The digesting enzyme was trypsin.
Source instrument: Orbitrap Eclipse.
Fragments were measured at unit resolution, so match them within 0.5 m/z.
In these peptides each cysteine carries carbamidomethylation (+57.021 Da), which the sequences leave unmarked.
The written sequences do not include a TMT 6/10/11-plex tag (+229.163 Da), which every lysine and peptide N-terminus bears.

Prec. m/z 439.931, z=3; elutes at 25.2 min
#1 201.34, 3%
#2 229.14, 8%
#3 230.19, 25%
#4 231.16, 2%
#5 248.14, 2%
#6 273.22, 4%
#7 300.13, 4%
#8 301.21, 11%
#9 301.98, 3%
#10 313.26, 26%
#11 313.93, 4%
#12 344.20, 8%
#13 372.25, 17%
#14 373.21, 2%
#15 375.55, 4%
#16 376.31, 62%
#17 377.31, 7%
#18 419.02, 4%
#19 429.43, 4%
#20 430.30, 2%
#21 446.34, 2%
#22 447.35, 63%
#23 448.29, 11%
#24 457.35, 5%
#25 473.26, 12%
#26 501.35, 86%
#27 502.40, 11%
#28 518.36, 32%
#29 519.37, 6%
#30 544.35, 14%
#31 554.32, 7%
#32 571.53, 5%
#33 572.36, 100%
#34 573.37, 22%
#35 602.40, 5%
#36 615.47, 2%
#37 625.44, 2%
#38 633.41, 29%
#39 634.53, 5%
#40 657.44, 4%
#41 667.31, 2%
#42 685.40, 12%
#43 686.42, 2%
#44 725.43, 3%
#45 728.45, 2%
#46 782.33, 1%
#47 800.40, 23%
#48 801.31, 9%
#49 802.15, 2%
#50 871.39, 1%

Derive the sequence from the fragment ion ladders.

With a charge of 3+, the precursor at m/z 439.931 amounts to 1316.771 Da as a neutral molecule.

y ladder, starting at 19.018 for water plus a proton, read from the C-terminus:
y1 376.31: +357.29 = K(+229.16)
y2 447.35: +71.04 = A
y3 518.36: +71.01 = A
y4 633.41: +115.05 = D
From the last y ion to the intact peptide (MH+): 684.37 = a gap (residues unknown)

Starting from a proton (1.007), the b series reads from the N-terminus:
b1 301.21: +300.20 = A with the terminal +229.16
b2 372.25: +71.04 = A
b3 501.35: +129.10 = E
b4 572.36: +71.01 = A
b5 685.40: +113.04 = L/I
b6 800.40: +115.00 = D
MH+ - H2O - last b ion: 499.37 = a gap (residues unknown)

matched_peptide = AAEALDAAK; calculated_mass = 1316.771 Da. Caveat: nothing in these steps tells L from I.

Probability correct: 99%
Assignments: 273.22 [a1], 301.21 [b1], 344.20 [a2], 372.25 [b2], 373.21 [b2 M+1], 376.31 [y1], 377.31 [y1 M+1], 447.35 [y2], 448.29 [y2 M+1], 473.26 [a3], 501.35 [b3], 502.40 [b3 M+1], 518.36 [y3], 519.37 [y3 M+1], 544.35 [a4], 554.32 [b4-H2O], 572.36 [b4], 573.37 [b4 M+1], 633.41 [y4], 634.53 [y4 M+1], 685.40 [b5], 686.42 [b5 M+1], 728.45 [y5-H2O], 800.40 [b6], 801.31 [b6 M+1]